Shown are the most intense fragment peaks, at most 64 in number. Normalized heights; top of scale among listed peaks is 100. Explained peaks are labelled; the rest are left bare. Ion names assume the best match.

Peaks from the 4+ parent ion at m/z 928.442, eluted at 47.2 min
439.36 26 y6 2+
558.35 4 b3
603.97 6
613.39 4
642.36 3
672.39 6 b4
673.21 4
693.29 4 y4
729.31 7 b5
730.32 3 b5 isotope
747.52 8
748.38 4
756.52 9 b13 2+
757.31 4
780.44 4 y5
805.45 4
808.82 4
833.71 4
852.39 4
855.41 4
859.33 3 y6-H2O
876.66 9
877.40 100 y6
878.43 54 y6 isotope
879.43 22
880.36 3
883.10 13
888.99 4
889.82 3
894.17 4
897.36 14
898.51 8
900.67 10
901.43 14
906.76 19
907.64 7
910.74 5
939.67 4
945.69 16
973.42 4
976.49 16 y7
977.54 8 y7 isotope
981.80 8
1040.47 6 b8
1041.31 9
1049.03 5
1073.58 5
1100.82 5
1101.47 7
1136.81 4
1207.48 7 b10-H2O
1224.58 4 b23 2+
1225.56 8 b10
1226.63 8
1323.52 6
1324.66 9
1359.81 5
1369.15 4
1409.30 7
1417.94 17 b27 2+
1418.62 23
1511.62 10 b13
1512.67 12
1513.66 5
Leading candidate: [TMT6plex]-AEQNGPVDGQGDNPGPQAAEQGTDTAVPSDSDK[TMT6plex] (confidence 0.90)
Elemental formula: C146[13C]8H242N42[15N]2O62
Monoisotopic mass: 3709.7345 Da
Bonds covered: 11 of 32
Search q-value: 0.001
From protein: Heat shock 70 kDa protein 4 (HSPA4, P34932)
Organism: Homo sapiens
Residues the ladder does not order: A1-Q3, P6-D8, G9-Q10, G11-N13, P14-T23, D24-A26, D30-K33

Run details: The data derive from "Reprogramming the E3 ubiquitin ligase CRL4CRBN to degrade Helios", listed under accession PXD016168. The material is from Homo sapiens. Experimental condition: run type: fraction series; strain: Jurkat; material: cells; health: T-cell acute lymphoblastic leukemia cell line; time: 4 hours; tmt channels: vehicle (DMSO) x3, ALV1 1 µM, ALV2 1 µM; fraction: 1. enzyme=trypsin. The instrument in this experiment was Orbitrap Fusion Lumos; ions were fragmented by CID. Low-resolution MS/MS; allow 0.5 m/z on fragment masses.